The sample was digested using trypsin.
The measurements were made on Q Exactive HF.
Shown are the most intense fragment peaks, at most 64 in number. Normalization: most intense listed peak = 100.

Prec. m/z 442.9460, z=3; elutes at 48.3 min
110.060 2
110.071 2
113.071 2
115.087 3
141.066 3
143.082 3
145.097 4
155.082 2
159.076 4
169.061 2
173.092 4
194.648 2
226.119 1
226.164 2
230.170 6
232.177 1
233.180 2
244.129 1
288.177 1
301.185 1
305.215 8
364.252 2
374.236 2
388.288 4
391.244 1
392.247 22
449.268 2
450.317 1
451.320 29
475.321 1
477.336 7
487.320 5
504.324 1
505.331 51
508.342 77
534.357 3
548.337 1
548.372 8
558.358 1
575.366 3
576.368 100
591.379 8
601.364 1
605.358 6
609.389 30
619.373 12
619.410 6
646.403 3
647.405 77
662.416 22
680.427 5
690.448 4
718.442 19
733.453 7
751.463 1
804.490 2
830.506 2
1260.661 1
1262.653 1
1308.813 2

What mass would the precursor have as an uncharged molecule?
Taking the proton mass 1.00728 off the m/z and then multiplying by 3 gives 1325.816 Da.

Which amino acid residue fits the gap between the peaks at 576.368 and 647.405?
The observed gap, 71.037, agrees with the residue mass of alanine (A), 71.037.

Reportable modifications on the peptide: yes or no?
Yes, the peptide has a TMTpro tag on the N-terminus and a TMTpro tag on K8.

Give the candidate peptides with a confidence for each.
(tmtpro)-SLAAATGK(tmtpro) [99%]

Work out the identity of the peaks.
115.087  int(AA-CO)
141.066  int(TG-H2O)
143.082  int(AA)
145.097  int(AT-CO)
155.082  int(AT-H2O)
159.076  int(TG)
173.092  int(AT)
226.119  int(AAT-H2O)
226.164  y1++
244.129  int(AAT)
305.215  whole tag
364.252  a1
392.247  b1
451.320  y1
477.336  a2
487.320  b2-H2O
505.331  b2
508.342  y2
548.372  a3
558.358  b3-H2O
576.368  b3
591.379  y3-H2O
609.389  y3
619.410  a4
647.405  b4
662.416  y4-H2O
680.427  y4
690.448  a5
718.442  b5
733.453  y5-H2O
751.463  y5
804.490  y6-H2O

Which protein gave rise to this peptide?
Somatostatin (Sst, P60042), residues 38 to 45.

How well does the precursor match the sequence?
Referenced to the computed m/z of 442.9461, the error is -0.2 ppm.